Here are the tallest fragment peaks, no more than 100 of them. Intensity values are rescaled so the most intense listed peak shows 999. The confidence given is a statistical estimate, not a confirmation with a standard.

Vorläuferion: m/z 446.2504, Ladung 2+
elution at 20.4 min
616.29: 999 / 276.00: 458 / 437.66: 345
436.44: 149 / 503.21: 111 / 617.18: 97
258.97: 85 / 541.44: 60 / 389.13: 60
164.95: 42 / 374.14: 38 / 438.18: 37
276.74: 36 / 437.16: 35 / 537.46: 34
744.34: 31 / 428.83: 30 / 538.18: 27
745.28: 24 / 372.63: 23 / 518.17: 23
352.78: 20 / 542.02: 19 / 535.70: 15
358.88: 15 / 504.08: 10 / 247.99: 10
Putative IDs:
1. FQLEGGLK [near certain, 99%]
Calculated monoisotopic mass: 890.4862 Da
Explained intensity: 70%
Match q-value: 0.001
Protein: Alpha-2-macroglobulin (A2M, P01023)
Position in protein: 181-188
Protein's organism: Homo sapiens
Observed mass: 890.486 Da
Specificity: one end was not made by the enzyme
Order taken from the database: G5-L7
Peak labels: 616.29: y6, 276.00: b2, 503.21: y5, 617.18: y6 13C, 258.97: b2-NH3, 389.13: b3, 374.14: y4, 437.16: precursor-H2O++, 744.34: y7, 745.28: b7, 372.63: y7++, 518.17: b4, 504.08: y5 13C

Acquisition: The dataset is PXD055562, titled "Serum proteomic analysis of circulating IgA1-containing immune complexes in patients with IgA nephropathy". Organism of origin: Homo sapiens. The study asks which serum proteins travel with IgA1 in circulating immune complexes in IgA nephropathy. Serum IgA1 from patients and healthy controls was purified and separated by size exclusion chromatography into three molecular forms: immune complexes, polymeric IgA1 and monomeric IgA1. Each form was proteolytically digested and its proteome profiled by LC-MS. The peptides result from digestion with trypsin. The instrument in this experiment was LTQ Orbitrap Velos. Expect fragment mass errors of up to 0.5 m/z.